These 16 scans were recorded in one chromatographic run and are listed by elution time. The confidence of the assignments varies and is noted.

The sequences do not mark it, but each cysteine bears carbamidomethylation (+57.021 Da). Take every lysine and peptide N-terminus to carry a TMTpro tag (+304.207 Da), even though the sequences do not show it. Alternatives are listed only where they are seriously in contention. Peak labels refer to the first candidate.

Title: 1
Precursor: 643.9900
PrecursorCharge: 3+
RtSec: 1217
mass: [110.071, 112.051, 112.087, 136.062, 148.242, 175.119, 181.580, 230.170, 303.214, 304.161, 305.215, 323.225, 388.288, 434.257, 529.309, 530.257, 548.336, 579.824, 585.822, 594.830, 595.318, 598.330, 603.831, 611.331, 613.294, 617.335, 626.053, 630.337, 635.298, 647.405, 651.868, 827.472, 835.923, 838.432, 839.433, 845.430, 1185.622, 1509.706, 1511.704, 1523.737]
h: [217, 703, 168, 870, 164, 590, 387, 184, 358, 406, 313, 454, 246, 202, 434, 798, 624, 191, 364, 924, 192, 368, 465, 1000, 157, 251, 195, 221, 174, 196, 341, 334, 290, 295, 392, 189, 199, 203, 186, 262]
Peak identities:
175.12	y1
304.16	y2
530.26	y4
434.26	b1
613.29	y5-H3PO4
651.87	b6-H3PO4++
611.33	prec-H3PO4+++
110.07	imm(H)
112.09	imm(R-NH3)
305.22	whole tag
Interpretation: EEHSKT[Phospho]PEER (probable, 95%)
Calculated mass: 1928.9490 Da | Intensity explained: 29% | Protein match: 182 kDa tankyrase-1-binding protein (TNKS1BP1, Q9C0C2) | Protein positions: 234-243 | Protein's organism: Homo sapiens

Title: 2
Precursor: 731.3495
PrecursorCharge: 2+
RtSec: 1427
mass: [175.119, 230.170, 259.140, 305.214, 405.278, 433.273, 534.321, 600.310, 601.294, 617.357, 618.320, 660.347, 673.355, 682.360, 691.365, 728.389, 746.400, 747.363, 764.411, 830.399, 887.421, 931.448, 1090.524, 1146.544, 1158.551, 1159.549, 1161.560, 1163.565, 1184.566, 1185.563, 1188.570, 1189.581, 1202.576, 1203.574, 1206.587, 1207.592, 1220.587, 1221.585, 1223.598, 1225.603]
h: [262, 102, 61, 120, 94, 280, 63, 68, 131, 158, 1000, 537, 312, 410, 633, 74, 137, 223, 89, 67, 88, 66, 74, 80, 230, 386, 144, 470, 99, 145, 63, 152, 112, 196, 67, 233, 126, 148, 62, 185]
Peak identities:
175.12	y1
618.32	y6
747.36	y7
433.27	b1
534.32	b2
259.14	y2-NH3
600.31	y6-H2O
601.29	y6-NH3
830.40	y8-H3PO4
931.45	y9-H3PO4
617.36	b3-H3PO4
746.40	b4-H3PO4
405.28	a1
682.36	prec-H3PO4++
305.21	whole tag
Interpretation: QTT[Phospho]EPASSTR (secure, 99%)
Calculated mass: 1460.6833 Da | Intensity explained: 39% | Protein match: Synaptotagmin-6 (SYT6, Q5T7P8) | Protein positions: 162-171 | Protein's organism: Homo sapiens

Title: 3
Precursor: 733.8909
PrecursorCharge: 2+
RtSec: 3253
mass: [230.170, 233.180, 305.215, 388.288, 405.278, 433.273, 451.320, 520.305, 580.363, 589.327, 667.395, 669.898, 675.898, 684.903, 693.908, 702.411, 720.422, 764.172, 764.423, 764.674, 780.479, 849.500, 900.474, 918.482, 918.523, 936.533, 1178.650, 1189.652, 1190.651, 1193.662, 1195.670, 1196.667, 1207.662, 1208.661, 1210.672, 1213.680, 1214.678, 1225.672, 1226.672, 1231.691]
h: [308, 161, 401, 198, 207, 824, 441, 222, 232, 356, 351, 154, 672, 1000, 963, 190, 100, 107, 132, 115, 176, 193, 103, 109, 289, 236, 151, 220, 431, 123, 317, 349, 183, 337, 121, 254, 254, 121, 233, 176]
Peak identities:
451.32	y1
580.36	y2
667.40	y3
780.48	y4
433.27	b1
520.31	b2
849.50	y5-H3PO4
936.53	y6-H3PO4
589.33	b3-H3PO4
702.41	b4-H3PO4
918.48	b6-H3PO4
405.28	a1
684.90	prec-H3PO4++
305.22	whole tag
Interpretation: QSS[Phospho]LSEK (secure, 99%)
Calculated mass: 1465.7675 Da | Intensity explained: 43% | Protein match: Kinesin-like protein KIF21A (KIF21A, Q7Z4S6) | Protein positions: 1227-1233 | Protein's organism: Homo sapiens

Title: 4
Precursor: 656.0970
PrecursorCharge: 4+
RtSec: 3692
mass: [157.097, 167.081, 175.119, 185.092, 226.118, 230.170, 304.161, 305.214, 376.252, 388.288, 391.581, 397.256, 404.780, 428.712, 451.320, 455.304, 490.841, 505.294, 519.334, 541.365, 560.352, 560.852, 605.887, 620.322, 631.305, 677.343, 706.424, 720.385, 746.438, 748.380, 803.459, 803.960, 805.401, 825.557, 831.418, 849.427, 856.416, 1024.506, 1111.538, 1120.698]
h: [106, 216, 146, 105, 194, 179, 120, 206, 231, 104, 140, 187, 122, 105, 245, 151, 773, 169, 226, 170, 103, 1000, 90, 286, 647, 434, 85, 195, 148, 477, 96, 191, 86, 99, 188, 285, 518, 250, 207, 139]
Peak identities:
451.32	y1
490.84	y3++
541.37	y4++
605.89	y5++
706.42	y7++
376.25	b1
505.29	b2
620.32	b3
677.34	b4
748.38	b5
849.43	b6
746.44	y8-NH3++
831.42	b6-H2O
720.39	a5
305.21	whole tag
Interpretation: AEDGATPS[Phospho]PSNETPKK (probable, 95%)
Calculated mass: 2620.3567 Da | Intensity explained: 42% | Protein match: Myristoylated alanine-rich C-kinase substrate (MARCKS, P29966) | Protein positions: 138-153 | Protein's organism: Homo sapiens

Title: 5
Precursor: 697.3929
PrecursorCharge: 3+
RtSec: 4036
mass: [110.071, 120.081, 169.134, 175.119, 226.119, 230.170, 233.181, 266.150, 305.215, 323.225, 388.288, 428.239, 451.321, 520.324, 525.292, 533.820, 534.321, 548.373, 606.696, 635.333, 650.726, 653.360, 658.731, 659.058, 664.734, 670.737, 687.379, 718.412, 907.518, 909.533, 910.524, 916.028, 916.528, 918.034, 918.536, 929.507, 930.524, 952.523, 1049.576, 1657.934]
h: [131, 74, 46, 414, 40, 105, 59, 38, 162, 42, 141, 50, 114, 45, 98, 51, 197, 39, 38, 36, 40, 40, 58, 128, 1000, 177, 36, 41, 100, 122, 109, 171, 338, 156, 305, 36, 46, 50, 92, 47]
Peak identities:
175.12	y1
687.38	y6
929.51	y8
909.53	b11-H3PO4++
664.73	prec-H3PO4+++
305.22	whole tag
Interpretation: TKS[Phospho]RIEQGIVDR (uncertain, 50%); else T[Phospho]KSRIEQGIVDR (outside chance, 35%)
Same sequence; the site is what is uncertain.
Protein match: Volume-regulated anion channel subunit LRRC8A (LRRC8A, Q8IWT6) | Protein positions: 215-226 | Protein's organism: Homo sapiens

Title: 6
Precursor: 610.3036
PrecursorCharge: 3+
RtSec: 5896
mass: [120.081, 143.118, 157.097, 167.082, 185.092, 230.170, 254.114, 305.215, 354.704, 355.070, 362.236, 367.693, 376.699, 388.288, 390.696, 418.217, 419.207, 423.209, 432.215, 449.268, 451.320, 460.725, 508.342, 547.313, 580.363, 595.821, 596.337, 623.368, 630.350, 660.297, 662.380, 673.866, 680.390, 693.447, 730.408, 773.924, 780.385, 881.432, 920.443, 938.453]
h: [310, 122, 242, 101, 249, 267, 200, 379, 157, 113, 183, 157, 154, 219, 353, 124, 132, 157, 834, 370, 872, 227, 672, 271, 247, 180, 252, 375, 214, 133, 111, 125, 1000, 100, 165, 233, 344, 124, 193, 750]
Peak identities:
451.32	y1
508.34	y2
623.37	y3
680.39	y4
362.24	b1
449.27	b2
596.34	b3
662.38	y4-H2O
780.39	b5-H3PO4
881.43	b6-H3PO4
938.45	b7-H3PO4
120.08	imm(F)
305.22	whole tag
Interpretation: GSFS[Phospho]DTGLGDGK (probable, 95%)
Calculated mass: 1827.8901 Da | Intensity explained: 50% | Protein match: Thyroid hormone receptor-associated protein 3 (THRAP3, Q9Y2W1) | Protein positions: 376-387 | Protein's organism: Homo sapiens

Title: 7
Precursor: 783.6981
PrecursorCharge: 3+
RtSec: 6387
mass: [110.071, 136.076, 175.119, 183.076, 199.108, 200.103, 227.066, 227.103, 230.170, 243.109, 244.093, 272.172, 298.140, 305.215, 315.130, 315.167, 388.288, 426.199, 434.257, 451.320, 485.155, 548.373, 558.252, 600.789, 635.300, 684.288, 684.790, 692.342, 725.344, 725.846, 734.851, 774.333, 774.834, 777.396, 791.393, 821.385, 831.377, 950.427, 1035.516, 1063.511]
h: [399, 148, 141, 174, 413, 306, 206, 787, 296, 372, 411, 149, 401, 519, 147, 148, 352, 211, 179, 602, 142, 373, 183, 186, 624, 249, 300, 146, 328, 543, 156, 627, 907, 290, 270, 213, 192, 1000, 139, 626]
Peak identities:
558.25	y5
434.26	b1
692.34	b3
821.39	b4
950.43	b5
1063.51	b6
600.79	b7++
684.29	b8++
243.11	y2-H2O
244.09	y2-NH3
315.13	y3-NH3
635.30	b8-H3PO4++
774.33	b10-H2O++
1035.52	a6
298.14	internal PEA
426.20	internal PEAQ
110.07	imm(H)
305.22	whole tag
684.79	b8++ 13C
774.83	b10-H2O++ 13C
Interpretation: EEEEEIHS[Phospho]PTLLPEAQN (secure, 99%)
Calculated mass: 2348.0746 Da | Intensity explained: 57% | Protein match: Protein lin-28 homolog A (LIN28A, Q9H9Z2) | Protein positions: 193-209 | Protein's organism: Homo sapiens

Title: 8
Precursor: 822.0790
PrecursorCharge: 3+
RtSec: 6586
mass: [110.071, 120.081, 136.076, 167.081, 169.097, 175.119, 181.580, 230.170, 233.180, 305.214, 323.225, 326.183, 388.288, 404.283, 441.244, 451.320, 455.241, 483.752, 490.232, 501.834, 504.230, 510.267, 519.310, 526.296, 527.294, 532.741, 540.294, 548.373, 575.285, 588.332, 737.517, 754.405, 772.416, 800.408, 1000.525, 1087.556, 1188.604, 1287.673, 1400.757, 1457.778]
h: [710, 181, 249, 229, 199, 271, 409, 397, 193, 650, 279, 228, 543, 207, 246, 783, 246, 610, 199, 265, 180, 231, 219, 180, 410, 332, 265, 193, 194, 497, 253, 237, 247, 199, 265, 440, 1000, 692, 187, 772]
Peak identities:
175.12	y1
527.29	y5
800.41	y7
1000.53	y9
1087.56	y10
1188.60	y11
1287.67	y12
1400.76	y13
1457.78	y14
404.28	b1
519.31	b2
504.23	b6++
532.74	b7++
326.18	y3-NH3
510.27	y5-NH3
588.33	b3-H3PO4
772.42	b5-H3PO4
455.24	b6-H3PO4++
483.75	b7-H3PO4++
540.29	b8-H3PO4++
169.10	internal PA
110.07	imm(H)
305.21	whole tag
Interpretation: VDS[Phospho]PSHGLVTSSLCIPSPAR (secure, 98%)
Calculated mass: 2463.2154 Da | Intensity explained: 64% | Protein match: Death domain-associated protein 6 (DAXX, Q9UER7) | Protein positions: 686-705 | Protein's organism: Homo sapiens

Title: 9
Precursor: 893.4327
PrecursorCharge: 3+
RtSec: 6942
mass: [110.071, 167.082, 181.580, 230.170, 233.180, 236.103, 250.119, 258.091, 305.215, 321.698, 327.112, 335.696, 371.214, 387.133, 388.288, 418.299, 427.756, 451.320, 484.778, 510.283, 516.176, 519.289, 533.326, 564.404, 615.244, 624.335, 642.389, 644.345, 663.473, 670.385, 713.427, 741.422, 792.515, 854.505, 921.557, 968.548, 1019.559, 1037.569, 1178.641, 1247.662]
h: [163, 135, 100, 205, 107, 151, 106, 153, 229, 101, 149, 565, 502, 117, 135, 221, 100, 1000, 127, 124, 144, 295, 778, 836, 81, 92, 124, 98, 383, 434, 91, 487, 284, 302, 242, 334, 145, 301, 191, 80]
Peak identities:
451.32	y1
564.40	y2
663.47	y3
792.52	y4
921.56	y5
1178.64	y7
418.30	b1
533.33	b2
670.39	b3
335.70	b3++
741.42	b4
371.21	b4++
854.51	b5
427.76	b5++
968.55	b6
484.78	b6++
1247.66	y8-H3PO4
624.34	y8-H3PO4++
1037.57	b7-H3PO4
519.29	b7-H3PO4++
642.39	a3
713.43	a4
258.09	internal PC
387.13	internal PCE
516.18	internal PCEE
615.24	internal PCEEV
110.07	imm(H)
305.22	whole tag
Interpretation: LDHALNS[Phospho]PTS[Phospho]PCEEVIK (secure, 98%)
Calculated mass: 2677.2721 Da | Intensity explained: 85% | Protein match: Phytanoyl-CoA hydroxylase-interacting protein-like (PHYHIPL, Q96FC7) | Protein positions: 6-22 | Protein's organism: Homo sapiens

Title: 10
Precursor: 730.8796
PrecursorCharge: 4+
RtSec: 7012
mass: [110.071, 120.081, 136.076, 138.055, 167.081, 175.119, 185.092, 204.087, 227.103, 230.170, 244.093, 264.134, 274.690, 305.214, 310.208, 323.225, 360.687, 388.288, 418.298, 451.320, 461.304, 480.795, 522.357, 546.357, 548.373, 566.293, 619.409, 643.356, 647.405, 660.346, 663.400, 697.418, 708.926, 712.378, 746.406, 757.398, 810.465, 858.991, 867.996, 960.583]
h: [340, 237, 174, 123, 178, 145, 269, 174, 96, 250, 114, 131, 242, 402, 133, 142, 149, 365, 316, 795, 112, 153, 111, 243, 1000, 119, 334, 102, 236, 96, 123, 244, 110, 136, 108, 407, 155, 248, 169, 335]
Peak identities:
451.32	y1
548.37	y2
274.69	y2++
663.40	y3
418.30	b1
546.36	b2
647.41	b3
708.93	b9-H3PO4++
619.41	a3
120.08	imm(F)
305.21	whole tag
Interpretation: LQTPGGGS[Phospho]KTSLS[Phospho]FQDPK (outside chance, 35%); else LQTPGGGS[Phospho]KTS[Phospho]LSFQDPK (outside chance, 25%); else LQTPGGGS[Phospho]KT[Phospho]SLSFQDPK (outside chance, 15%); else none of these (outside chance, 25%)
Same sequence; the site is what is uncertain.

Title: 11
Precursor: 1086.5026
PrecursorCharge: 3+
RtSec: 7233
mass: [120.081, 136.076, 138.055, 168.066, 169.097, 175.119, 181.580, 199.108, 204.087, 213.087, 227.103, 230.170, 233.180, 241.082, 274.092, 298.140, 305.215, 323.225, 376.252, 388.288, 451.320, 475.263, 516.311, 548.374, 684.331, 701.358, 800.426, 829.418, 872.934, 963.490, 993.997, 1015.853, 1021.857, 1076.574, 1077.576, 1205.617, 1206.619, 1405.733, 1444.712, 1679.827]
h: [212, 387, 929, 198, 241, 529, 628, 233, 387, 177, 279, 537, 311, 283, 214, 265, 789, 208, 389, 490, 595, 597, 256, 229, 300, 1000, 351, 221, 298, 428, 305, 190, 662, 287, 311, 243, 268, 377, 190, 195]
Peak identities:
175.12	y1
475.26	y4
701.36	y6
800.43	y7
963.49	y8
1076.57	y9
1205.62	y10
1405.73	y12
376.25	b1
684.33	y6-NH3
516.31	b3-H3PO4
298.14	internal PEA
136.08	imm(Y)
305.22	whole tag
1077.58	y9 13C
1206.62	y10 13C
Interpretation: AAS[Phospho]VRQNSATES[Phospho]ADSIEIYVPEAQTR (outside chance, 30%); else AAS[Phospho]VRQNS[Phospho]ATESADSIEIYVPEAQTR (outside chance, 25%); else AAS[Phospho]VRQNSAT[Phospho]ESADSIEIYVPEAQTR (outside chance, 15%); else AASVRQNS[Phospho]ATES[Phospho]ADSIEIYVPEAQTR (outside chance, 10%); else none of these (outside chance, 20%)
Same sequence; the site is what is uncertain.

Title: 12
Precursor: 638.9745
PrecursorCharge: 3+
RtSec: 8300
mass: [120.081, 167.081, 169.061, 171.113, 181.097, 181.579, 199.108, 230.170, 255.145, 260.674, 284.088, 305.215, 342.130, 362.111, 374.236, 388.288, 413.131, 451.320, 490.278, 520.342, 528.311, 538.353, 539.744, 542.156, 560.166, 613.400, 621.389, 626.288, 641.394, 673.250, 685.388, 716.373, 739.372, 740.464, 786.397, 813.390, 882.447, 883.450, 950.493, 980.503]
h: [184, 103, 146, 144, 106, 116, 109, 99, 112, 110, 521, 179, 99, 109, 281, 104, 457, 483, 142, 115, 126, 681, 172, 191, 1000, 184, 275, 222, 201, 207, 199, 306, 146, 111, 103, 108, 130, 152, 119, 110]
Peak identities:
490.28	y4
716.37	y6
626.29	b3
739.37	b4
255.15	y2-NH3
882.45	y8-H3PO4
528.31	b3-H3PO4
641.39	b4-H3PO4
740.46	b5-H3PO4
120.08	imm(F)
305.22	whole tag
Interpretation: S[Phospho]PGLVPPS[Phospho]PEFAPR (probable, 90%)
Calculated mass: 1913.9014 Da | Intensity explained: 22% | Protein match: Zinc finger protein 768 (ZNF768, Q9H5H4) | Protein positions: 90-103 | Protein's organism: Homo sapiens

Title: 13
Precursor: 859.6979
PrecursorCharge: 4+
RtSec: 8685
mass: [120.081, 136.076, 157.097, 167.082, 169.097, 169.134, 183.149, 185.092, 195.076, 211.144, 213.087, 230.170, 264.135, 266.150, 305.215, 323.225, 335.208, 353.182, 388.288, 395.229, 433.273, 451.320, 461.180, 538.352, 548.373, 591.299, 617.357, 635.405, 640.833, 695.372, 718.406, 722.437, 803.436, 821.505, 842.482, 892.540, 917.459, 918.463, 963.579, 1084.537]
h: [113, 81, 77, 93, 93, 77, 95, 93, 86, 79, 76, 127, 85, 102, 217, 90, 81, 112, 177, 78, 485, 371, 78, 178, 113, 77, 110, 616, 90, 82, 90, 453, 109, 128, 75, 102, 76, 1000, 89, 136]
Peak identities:
451.32	y1
538.35	y2
635.41	y3
722.44	y4
821.51	y5
892.54	y6
963.58	y7
842.48	y15++
433.27	b1
617.36	b3
803.44	b4
918.46	b5
1084.54	b7-H3PO4
157.10	internal PS-CO
167.08	internal PS-H2O
169.10	internal PA
183.15	internal PL-CO
185.09	internal PS
211.14	internal PL
213.09	internal DP
266.15	internal PAP
353.18	internal PAPS
395.23	internal PSPL
461.18	internal PS[Phospho]PV
305.22	whole tag
Interpretation: QPSWDPS[Phospho]PVSSTVPAPSPLSAAAVSPSK (probable, 90%)
Calculated mass: 3434.7620 Da | Intensity explained: 78% | Protein match: Reticulon-4 (RTN4, Q9NQC3) | Protein positions: 105-132 | Protein's organism: Homo sapiens

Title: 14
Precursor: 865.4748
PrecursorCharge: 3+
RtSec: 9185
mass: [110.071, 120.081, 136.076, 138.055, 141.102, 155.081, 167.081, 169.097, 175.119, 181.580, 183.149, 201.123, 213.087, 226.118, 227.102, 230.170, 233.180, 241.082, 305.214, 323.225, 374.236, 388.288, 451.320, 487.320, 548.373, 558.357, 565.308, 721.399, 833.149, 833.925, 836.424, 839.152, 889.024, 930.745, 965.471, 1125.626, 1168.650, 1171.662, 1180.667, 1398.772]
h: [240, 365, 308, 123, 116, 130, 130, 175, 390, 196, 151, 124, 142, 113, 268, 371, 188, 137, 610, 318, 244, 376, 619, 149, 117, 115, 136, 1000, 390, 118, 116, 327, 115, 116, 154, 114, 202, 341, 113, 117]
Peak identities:
175.12	y1
565.31	y5
721.40	y7
836.42	y8
965.47	y9
487.32	b2-H3PO4
558.36	b3-H3PO4
120.08	imm(F)
305.21	whole tag
Interpretation: S[Phospho]LASLVEIKEDGVGFSVR (probable, 90%)
Calculated mass: 2593.4014 Da | Intensity explained: 32% | Protein match: Kinesin-like protein KIF21B (KIF21B, O75037) | Protein positions: 1167-1184 | Protein's organism: Homo sapiens

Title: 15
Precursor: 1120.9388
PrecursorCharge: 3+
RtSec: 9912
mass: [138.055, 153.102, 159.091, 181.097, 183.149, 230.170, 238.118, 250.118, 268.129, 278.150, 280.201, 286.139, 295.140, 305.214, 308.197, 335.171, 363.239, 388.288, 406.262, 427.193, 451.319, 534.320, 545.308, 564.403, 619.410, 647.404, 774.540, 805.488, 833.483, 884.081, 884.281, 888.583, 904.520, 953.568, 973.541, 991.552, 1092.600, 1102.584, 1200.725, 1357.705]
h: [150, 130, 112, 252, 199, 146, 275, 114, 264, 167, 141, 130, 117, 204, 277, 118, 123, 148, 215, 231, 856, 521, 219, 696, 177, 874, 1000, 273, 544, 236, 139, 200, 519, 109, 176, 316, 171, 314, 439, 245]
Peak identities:
451.32	y1
564.40	y2
774.54	y4
888.58	y5
1200.73	y8
953.57	y15++
1357.71	y22++
406.26	b1
534.32	b2
647.40	b3
833.48	b4
904.52	b5
991.55	b6
973.54	b6-H2O
1102.58	b7-H2O
619.41	a3
805.49	a4
268.13	internal PTS-H2O
286.14	internal PTS
308.20	internal PPL
427.19	internal PSQN
159.09	imm(W)
305.21	whole tag
Interpretation: TQLWASEPGT[Phospho]PPLPTSLPSQNPILK (probable, 90%); else TQLWAS[Phospho]EPGTPPLPTSLPSQNPILK (outside chance, 5%)
Same sequence; the site is what is uncertain.
Calculated mass: 3359.8027 Da | Intensity explained: 75% | Protein match: Serrate RNA effector molecule homolog (SRRT, Q9BXP5) | Protein positions: 535-559 | Protein's organism: Homo sapiens

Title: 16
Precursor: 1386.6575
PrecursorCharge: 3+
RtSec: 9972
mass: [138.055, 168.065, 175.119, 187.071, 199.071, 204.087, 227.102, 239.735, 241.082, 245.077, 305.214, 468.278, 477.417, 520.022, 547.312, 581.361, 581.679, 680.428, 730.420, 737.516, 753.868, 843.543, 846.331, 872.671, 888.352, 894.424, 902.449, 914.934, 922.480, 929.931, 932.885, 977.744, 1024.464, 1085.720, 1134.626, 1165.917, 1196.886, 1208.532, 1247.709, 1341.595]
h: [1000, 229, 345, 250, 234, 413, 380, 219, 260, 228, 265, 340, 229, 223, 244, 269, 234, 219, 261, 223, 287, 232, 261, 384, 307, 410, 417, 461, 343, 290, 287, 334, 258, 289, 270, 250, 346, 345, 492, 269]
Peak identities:
175.12	y1
730.42	y6
1134.63	y9
1247.71	y10
737.52	b1
547.31	b5-H3PO4++
305.21	whole tag
Interpretation: KGS[Phospho]DDDGGDS[Phospho]PVQDIDTPEVDLYQLQVNTLR (uncertain, 40%); else KGS[Phospho]DDDGGDSPVQDIDT[Phospho]PEVDLYQLQVNTLR (outside chance, 15%); else none of these (uncertain, 45%)
Same sequence; the site is what is uncertain.

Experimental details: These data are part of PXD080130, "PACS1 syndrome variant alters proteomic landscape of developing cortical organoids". Species of origin: Homo sapiens. Conditions of this sample: material: cortical organoids. The protease here was trypsin. The peptide ions were fragmented by HCD; the mass spectrometer was Orbitrap Fusion Lumos.